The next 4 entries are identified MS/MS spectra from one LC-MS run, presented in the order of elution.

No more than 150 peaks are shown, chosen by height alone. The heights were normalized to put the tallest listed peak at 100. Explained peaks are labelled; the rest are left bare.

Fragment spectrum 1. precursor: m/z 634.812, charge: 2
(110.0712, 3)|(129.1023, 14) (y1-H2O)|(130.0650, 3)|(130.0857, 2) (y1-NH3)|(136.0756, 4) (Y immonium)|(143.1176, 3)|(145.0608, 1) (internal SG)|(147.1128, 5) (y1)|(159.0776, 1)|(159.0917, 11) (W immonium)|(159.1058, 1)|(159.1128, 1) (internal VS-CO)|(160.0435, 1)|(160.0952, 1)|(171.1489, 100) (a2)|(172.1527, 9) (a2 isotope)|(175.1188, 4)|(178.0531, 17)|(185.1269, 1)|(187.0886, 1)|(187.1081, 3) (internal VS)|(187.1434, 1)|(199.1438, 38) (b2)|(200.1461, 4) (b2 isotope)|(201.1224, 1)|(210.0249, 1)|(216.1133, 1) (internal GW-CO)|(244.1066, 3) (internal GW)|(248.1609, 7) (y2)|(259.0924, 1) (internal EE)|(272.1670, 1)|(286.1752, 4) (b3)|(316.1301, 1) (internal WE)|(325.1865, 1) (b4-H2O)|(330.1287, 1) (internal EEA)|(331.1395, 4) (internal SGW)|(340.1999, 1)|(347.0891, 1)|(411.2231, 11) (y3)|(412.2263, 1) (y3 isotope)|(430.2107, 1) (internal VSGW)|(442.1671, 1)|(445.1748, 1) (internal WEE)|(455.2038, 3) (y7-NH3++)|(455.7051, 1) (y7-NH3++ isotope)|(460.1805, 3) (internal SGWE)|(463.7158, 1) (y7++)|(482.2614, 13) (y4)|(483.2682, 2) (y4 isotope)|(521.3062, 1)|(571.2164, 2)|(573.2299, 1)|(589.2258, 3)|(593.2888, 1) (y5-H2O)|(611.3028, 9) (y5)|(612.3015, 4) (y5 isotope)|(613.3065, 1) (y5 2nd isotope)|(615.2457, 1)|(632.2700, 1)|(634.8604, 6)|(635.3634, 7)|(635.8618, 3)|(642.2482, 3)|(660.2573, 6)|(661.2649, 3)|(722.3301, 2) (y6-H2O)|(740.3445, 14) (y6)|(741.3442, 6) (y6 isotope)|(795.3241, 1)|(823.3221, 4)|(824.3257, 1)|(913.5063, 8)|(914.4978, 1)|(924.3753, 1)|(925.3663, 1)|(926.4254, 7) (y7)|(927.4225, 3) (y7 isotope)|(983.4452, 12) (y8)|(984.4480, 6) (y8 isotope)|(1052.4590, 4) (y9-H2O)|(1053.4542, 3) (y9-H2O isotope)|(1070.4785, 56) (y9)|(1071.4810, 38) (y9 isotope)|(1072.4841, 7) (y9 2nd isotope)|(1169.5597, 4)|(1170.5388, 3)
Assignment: VVSGWEEAYTK (confidence 0.99)
Protein match: Thiamine ABC transporter periplasmic protein (RAM_41315, A0A9R0P5P1)
Taxon: Amycolatopsis mediterranei

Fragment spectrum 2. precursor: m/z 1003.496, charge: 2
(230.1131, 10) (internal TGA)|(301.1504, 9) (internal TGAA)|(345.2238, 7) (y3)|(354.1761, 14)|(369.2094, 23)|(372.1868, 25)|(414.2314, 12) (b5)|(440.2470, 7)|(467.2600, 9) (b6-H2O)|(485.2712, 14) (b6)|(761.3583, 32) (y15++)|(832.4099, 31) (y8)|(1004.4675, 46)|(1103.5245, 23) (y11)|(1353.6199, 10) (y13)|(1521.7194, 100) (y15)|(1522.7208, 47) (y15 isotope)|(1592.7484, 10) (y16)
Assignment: ALTGAAPASYVGDSTSPDAVR (confidence 0.90)
Protein match: Cobaltochelatase subunit CobN (cobN, A0A9R0P3W8)
Taxon: Amycolatopsis mediterranei

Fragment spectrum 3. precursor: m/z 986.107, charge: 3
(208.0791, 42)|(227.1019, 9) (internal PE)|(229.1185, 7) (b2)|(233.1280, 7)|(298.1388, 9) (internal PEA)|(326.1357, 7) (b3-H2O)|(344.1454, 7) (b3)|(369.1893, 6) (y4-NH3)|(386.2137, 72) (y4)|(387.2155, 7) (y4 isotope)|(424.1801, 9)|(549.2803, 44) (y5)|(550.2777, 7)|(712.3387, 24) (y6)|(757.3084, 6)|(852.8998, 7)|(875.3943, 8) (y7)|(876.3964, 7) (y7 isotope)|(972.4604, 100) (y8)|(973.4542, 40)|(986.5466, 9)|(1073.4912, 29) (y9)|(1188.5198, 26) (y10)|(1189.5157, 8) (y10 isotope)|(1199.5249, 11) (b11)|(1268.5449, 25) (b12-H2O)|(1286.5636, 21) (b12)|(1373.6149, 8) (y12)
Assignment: EVDVEGQHYAASPEAGQDTPYYYPGGR (confidence 0.90)
Protein match: DUF1542 domain-containing protein (RAM_34930, A0A9R0UBW7)
Taxon: Amycolatopsis mediterranei

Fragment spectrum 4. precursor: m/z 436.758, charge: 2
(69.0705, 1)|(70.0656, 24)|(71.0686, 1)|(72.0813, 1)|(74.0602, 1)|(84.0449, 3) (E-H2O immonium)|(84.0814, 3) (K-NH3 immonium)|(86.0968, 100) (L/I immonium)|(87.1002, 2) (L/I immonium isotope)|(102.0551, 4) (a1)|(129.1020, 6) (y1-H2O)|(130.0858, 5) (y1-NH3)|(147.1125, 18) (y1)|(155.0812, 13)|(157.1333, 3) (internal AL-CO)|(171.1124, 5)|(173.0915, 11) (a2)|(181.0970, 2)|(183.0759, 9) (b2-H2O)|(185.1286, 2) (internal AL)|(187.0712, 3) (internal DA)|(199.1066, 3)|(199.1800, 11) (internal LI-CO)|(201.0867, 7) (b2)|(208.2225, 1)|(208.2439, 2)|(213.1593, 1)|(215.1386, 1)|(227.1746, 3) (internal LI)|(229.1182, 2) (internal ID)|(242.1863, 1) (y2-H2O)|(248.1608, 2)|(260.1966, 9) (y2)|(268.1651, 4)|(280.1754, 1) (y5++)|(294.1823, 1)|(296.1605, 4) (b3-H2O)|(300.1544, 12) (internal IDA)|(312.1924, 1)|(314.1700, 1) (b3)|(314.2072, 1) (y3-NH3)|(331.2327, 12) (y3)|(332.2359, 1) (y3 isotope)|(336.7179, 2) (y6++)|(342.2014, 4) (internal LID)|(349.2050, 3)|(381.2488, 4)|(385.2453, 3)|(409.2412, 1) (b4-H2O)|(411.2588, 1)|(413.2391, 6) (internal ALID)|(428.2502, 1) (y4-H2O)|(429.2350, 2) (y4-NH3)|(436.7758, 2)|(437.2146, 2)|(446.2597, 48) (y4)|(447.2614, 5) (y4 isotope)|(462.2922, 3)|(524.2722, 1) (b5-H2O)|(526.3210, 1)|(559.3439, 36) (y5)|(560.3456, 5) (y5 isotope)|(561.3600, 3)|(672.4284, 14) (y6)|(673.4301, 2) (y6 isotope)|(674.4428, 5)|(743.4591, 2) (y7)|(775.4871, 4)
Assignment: EALIDALK (confidence 0.99)
Protein match: Integration host factor (RAM_43155, A0A9R0UDS7)
Taxon: Amycolatopsis mediterranei

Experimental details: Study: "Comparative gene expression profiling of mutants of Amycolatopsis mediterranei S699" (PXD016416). The sample originates from Amycolatopsis mediterranei S699. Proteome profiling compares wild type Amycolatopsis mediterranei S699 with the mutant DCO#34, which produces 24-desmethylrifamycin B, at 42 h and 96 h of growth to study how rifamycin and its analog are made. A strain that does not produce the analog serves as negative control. Cells lysed in SDS/DTT buffer with heat-freeze cycles and bead beating, acetone/TCA precipitation, trypsin digestion (in-solution or in-gel), nanoLC C18 reversed-phase with data-dependent MS/MS on an Orbitrap. The sample: material: cells. Protease: trypsin. Data were collected on Q Exactive.